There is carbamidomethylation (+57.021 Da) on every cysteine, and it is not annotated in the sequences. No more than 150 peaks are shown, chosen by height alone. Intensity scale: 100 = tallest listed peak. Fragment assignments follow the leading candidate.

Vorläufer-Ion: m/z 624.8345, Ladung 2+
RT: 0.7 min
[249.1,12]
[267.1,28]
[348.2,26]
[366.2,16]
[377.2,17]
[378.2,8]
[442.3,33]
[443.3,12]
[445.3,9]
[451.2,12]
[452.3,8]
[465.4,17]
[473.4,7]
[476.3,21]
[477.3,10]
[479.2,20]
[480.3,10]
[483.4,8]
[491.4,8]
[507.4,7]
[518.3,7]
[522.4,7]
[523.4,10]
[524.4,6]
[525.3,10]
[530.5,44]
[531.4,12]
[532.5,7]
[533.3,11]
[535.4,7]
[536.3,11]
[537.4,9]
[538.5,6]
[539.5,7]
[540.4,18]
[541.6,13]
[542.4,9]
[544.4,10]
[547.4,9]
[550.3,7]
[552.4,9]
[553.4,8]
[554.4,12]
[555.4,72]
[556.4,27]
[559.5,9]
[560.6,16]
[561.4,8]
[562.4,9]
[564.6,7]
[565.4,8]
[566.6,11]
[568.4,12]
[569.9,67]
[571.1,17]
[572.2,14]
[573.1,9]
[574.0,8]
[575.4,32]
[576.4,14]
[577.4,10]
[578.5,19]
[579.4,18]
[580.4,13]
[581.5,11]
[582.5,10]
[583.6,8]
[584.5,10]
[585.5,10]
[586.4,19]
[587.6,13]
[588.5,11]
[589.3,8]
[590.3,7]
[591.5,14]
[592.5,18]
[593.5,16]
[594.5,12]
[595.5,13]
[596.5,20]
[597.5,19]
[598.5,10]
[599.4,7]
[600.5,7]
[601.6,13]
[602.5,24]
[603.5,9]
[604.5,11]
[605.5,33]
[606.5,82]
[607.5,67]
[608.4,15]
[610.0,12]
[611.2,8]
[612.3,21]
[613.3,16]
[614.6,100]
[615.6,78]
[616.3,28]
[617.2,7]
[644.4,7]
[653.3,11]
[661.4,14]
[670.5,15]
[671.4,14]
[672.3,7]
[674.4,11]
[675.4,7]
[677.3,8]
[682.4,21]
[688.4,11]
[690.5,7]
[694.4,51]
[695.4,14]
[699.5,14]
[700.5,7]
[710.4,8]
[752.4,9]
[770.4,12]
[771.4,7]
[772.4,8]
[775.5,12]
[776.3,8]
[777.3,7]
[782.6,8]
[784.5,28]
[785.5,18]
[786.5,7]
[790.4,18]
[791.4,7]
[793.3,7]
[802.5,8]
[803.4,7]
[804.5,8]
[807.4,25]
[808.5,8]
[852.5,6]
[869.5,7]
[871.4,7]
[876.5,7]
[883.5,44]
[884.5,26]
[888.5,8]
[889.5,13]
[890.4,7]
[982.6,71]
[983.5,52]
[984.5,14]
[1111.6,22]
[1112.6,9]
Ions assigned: {"555.4": "y(5)", "982.6": "y(9)", "983.5": "y(9) iso1", "694.4": "b(6)", "883.5": "y(8)", "442.3": "y(4)", "267.1": "b(2)", "784.5": "y(7)", "556.4": "y(5) iso1", "884.5": "y(8) iso1", "348.2": "b(3)-H2O", "807.4": "b(7)", "1111.6": "y(10)", "790.4": "b(7)-NH3", "785.5": "y(7) iso1", "465.4": "b(4)", "366.2": "b(3)", "670.5": "y(6)", "695.4": "b(6) iso1", "443.3": "y(4) iso1", "249.1": "b(2)-H2O", "653.3": "y(6)-NH3", "1112.6": "y(10) iso1", "808.5": "b(7) iso1", "677.3": "b(6)-NH3", "791.4": "b(7)-NH3 iso1"}
Potential peptides: {"HQ[Deamidated]VVNDLPLGR": "98%"}
Modifications: deamidation on Q2
Chemical formula: C54H89N17O17
Precursor mass error: -6.2 ppm
Bond coverage: 7 of 10
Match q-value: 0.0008
Measured neutral mass: 1247.654 Da
Order not fixed by the main ion series: P8-R11

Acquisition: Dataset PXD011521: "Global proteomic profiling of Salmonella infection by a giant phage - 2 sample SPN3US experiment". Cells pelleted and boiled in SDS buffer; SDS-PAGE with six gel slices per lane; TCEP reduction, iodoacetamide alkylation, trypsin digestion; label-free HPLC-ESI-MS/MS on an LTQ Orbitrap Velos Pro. Digestion: trypsin. Source instrument: LTQ Orbitrap Velos. Fragment masses are of low resolution, good to about 0.5 m/z.